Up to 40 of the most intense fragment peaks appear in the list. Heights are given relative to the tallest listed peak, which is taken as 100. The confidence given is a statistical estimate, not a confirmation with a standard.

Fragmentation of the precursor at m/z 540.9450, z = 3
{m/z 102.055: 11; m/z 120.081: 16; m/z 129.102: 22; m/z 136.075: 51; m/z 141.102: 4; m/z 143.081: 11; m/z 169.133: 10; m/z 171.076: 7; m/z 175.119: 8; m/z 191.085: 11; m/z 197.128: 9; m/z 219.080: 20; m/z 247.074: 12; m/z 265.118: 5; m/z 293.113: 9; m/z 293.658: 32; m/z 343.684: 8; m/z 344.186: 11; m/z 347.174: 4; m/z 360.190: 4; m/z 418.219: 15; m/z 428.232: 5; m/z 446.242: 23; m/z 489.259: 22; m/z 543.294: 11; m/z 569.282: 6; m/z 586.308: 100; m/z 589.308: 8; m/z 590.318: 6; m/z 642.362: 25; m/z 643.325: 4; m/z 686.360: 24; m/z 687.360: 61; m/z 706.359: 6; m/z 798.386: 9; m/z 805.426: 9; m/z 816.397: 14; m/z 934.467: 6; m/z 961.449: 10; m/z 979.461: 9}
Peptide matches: {"SMKVPVYETPAGWR": 0.99}
Mods: none
Molecular formula: C74H113N19O20S
Monoisotopic mass: 1619.8130 Da
Precursor error: +0.1 ppm
Share of listed intensity explained: 78%
Bond coverage: 11 of 13
Protein's organism: Homo sapiens
Residues whose order the peaks leave open: S1-M2, G12-W13
Annotation:
- 586.308: y5
- 687.360: y6
- 136.075: immonium Y
- 293.658: y5++
- 642.362: b6
- 446.242: b4
- 489.259: y4
- 219.080: b2
- 418.219: y3
- 816.397: y7
- 102.055: immonium E
- 191.085: a2
- 543.294: b5
- 169.133: int. VP-CO
- 961.449: y8-H2O
- 798.386: y7-H2O
- 293.113: int. YE
- 197.128: int. VP
- 805.426: b7
- 979.461: y8
- 175.119: y1
- 569.282: y5-NH3
- 934.467: b8
- 428.232: b4-H2O
- 265.118: int. YE-CO
- 347.174: b3
- 360.190: int. PVY

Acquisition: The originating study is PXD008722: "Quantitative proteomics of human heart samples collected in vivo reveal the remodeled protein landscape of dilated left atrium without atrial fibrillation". The sample was sourced from Homo sapiens. The sample: material: right atrium biopsy; clinical group: mitral valve regurgitation; fraction: 2. The peptides result from digestion with trypsin. Note that the data were acquired on Q Exactive with HCD fragmentation.